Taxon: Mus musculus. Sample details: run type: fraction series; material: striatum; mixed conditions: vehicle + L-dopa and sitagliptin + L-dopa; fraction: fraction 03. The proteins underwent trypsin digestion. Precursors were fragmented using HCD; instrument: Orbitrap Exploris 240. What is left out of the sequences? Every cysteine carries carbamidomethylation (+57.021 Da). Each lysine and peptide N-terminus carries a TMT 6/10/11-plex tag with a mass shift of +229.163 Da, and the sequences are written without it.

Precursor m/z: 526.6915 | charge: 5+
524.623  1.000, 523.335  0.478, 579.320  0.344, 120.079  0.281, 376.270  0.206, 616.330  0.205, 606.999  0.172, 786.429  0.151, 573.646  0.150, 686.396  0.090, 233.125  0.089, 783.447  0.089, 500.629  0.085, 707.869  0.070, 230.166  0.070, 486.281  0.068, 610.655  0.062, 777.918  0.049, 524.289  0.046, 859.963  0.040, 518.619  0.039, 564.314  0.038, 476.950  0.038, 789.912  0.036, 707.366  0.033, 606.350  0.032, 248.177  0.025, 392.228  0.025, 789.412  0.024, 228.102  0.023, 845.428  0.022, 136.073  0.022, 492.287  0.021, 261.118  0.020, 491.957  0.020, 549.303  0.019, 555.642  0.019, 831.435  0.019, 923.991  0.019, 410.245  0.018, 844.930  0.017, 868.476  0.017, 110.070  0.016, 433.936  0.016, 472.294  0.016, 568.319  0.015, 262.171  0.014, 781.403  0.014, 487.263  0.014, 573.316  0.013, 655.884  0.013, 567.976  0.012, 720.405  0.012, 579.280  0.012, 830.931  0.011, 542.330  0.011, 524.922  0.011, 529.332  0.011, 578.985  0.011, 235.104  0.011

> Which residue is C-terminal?
The residue is lysine (K).

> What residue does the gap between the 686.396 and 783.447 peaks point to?
The gap amounts to 97.051; the matching residue is proline (P) at residue mass 97.053.

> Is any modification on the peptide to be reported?
The answer is no.

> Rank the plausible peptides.
EQVKREVEDFQPYFK (prob. 0.99)

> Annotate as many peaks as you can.
b9^3 at 524.623 | y2 at 523.335 | imm. F at 120.079 | y1 at 376.270 | b11^3 at 616.330 | b9^2 at 786.429 | b10^3 at 573.646 | y3 at 686.396 | internal PY-28 at 233.125 | y4 at 783.447 | cleaved tag at 230.166 | b8^3 at 486.281 | b9-17^2 at 777.918 | b10^2 at 859.963 | b6-17^2 at 606.350 | y4^2 at 392.228 | imm. Y at 136.073 | internal PY at 261.118 | b11^2 at 923.991 | b6^3 at 410.245 | b4^2 at 472.294 | b3-18 at 568.319 | y2^2 at 262.171 | b2 at 487.263 | b7-17^2 at 655.884 | b8-17^2 at 720.405

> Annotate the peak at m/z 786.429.
The peak at m/z 786.429 is assigned to b9^2, which represents the first 9 residues (EQVKREVED), charge 2+.

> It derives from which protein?
Peroxiredoxin-like 2A (Prxl2a, Q9CYH2), residues 104 to 118.

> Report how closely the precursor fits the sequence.
A theoretical m/z of 526.6977 puts the error at -11.7 ppm.